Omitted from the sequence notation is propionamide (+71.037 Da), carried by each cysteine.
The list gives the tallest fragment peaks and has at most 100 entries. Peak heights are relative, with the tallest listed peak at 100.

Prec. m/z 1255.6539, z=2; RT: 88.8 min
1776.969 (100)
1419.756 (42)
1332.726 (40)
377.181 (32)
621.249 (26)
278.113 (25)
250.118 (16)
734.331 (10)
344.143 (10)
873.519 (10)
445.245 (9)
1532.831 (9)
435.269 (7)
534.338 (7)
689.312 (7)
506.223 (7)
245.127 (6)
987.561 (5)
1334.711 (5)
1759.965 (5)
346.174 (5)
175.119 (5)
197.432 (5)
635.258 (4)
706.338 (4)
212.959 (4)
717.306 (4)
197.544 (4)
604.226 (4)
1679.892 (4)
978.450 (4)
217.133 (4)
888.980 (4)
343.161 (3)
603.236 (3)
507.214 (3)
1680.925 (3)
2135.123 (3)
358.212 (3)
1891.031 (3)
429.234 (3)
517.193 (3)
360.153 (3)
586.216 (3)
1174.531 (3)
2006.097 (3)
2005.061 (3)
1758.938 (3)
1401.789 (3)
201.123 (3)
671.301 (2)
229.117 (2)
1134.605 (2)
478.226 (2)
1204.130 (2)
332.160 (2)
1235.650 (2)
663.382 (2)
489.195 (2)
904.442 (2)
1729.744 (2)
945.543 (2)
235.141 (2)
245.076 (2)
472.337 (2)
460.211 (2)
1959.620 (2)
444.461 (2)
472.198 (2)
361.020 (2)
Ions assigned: 1776.969 is y15 | 1419.756 is y12 | 1332.726 is y11 | 377.181 is b3 | 621.249 is b5 | 278.113 is b2 | 250.118 is a2 | 734.331 is b6 | 344.143 is internal VED | 873.519 is y7 | 445.245 is internal PFLS | 1532.831 is y13 | 435.269 is y3 | 534.338 is y4 | 506.223 is b4 | 245.127 is internal PF | 987.561 is y8 | 346.174 is internal PTF | 175.119 is y1 | 706.338 is a6 | 717.306 is b6-NH3 | 604.226 is b5-NH3 | 1679.892 is y14 | 978.450 is b8 | 217.133 is internal PF-CO | 888.980 is y15 2+ | 603.236 is b5-H2O | 358.212 is internal IPF | 360.153 is b3-NH3 | 2005.061 is y17 | 1758.938 is y15-H2O | 201.123 is internal LS | 229.117 is internal VE | 478.226 is a4 | 663.382 is y5 | 489.195 is b4-NH3 | 245.076 is internal ED
First choice: NYVEDIPFLSPTFNPLEVFIR (firm, 99%)
Modifications: none
Elemental formula: C120H176N26O33
Error: +1.6 ppm
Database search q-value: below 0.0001
Protein match: Lysophosphatidic acid phosphatase type 6 (ACP6, A6H757)
Protein's organism: Bos taurus
Order not shown by the fragments: N1-Y2, P11-F13, P15-L16, F19-I20

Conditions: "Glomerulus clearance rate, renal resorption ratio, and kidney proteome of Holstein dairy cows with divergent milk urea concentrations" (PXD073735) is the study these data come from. Taxon: Bos taurus. Experimental condition: strain: German Holstein; material: kidney cortex and medulla; medium: total mixed ration, 15% crude protein. Cleavage enzyme: trypsin. Instrument | Q Exactive HF.